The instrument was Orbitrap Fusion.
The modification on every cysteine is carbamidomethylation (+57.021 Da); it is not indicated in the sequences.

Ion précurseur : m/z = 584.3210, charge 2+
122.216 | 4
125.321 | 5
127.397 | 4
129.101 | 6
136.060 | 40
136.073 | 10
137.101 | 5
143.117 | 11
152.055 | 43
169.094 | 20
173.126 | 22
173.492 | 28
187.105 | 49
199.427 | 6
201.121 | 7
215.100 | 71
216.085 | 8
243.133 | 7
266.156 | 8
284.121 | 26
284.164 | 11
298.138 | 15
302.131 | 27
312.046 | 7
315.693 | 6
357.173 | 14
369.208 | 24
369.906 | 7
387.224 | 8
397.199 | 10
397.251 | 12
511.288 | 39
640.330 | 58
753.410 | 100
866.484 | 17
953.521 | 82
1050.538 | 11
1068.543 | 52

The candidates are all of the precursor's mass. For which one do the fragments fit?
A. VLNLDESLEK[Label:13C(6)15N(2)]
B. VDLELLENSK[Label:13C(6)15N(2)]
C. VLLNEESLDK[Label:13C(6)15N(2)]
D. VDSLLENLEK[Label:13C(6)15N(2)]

Option D, VDSLLENLEK[Label:13C(6)15N(2)].

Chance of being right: 0.99
Labelled peaks: y6 (753.410); y8 (953.521); b2 (215.100); y5 (640.330); y9 (1068.543); a2 (187.105); y4 (511.288); b3 (302.131); b3-H2O (284.121); internal SL-CO (173.126); y7 (866.484); internal LEN (357.173); y3 (397.251); y9-H2O (1050.538); y2 (284.164); b4-H2O (397.199); y2-H2O (266.156); internal SL (201.121); internal LE (243.133)